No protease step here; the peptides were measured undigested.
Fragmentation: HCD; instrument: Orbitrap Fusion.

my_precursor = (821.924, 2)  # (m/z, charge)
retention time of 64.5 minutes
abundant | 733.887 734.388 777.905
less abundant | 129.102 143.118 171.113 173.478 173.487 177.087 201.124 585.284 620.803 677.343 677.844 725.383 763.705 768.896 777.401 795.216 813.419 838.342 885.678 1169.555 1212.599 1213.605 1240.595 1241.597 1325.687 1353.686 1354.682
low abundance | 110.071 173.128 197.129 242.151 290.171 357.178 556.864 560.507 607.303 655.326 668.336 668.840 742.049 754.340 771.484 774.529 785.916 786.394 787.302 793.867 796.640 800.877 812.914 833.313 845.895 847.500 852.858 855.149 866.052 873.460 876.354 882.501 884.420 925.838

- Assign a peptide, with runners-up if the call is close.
  GLADASGPRDTQALLSA
Assignment confidence: 99%

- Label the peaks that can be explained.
  a(2) (143.12) | b(2) (171.11) | y(2) (177.09) | b(3) (242.15) | y(3) (290.17) | b(4) (357.18) | b(12)++ (585.28) | b(13)++ (620.80) | b(14)-H2O++ (668.34) | b(14)-H2O++ M+1 (668.84) | b(14)++ (677.34) | b(14)++ M+1 (677.84) | b(15)++ (733.89) | b(15)++ M+1 (734.39) | b(16)-NH3++ (768.90) | b(16)++ (777.40) | b(16)++ M+1 (777.91) | parent-H2O++ (812.91) | parent-NH3++ (813.42) | b(12) (1169.56) | a(13) (1212.60) | a(13) M+1 (1213.61) | b(13) (1240.60) | b(13) M+1 (1241.60) | a(14) (1325.69) | b(14) (1353.69) | b(14) M+1 (1354.68)

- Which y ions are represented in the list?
  y2 and y3.

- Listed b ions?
  b2, b3, b4, b12, b13, b14, b15 and b16.

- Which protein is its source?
  Solute carrier family 26 member 6 (SLC26A6, Q9BXS9), residues 2 to 18.

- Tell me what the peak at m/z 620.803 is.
  m/z 620.803 represents b(13)++, namely the first 13 residues (GLADASGPRDTQA), charge 2+.